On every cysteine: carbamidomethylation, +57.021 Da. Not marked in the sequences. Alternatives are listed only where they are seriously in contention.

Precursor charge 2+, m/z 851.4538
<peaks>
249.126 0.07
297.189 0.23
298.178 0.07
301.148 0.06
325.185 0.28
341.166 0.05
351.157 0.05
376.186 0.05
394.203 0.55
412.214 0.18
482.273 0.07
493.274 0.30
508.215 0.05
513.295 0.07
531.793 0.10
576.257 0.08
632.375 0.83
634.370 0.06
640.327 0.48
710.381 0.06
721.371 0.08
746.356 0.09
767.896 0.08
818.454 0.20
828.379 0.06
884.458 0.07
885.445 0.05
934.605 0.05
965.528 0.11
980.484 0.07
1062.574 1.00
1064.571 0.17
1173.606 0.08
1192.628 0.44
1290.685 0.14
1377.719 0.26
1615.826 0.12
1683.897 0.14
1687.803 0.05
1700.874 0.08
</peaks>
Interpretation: (+26.02)-AAGVSVEPFWPGLFAK [toss-up]
Precursor neutral mass: 1700.893 Da
Interpreted peaks: 1062.574 y9, 632.375 y6, 394.203 b5-H2O, 640.327 b7, 493.274 b6-H2O, 325.185 b4, 1377.719 y12, 297.189 a4, 818.454 y7, 412.214 b5, 1290.685 y11, 965.528 y8, 531.793 y9 2+, 1173.606 y10-H2O, 884.458 b9

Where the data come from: Sample organism: Mus musculus. Peptides were produced with trypsin as the protease. Which instrument? timsTOF Pro. Fragments with a clear isotope pattern were recalculated as singly charged ions.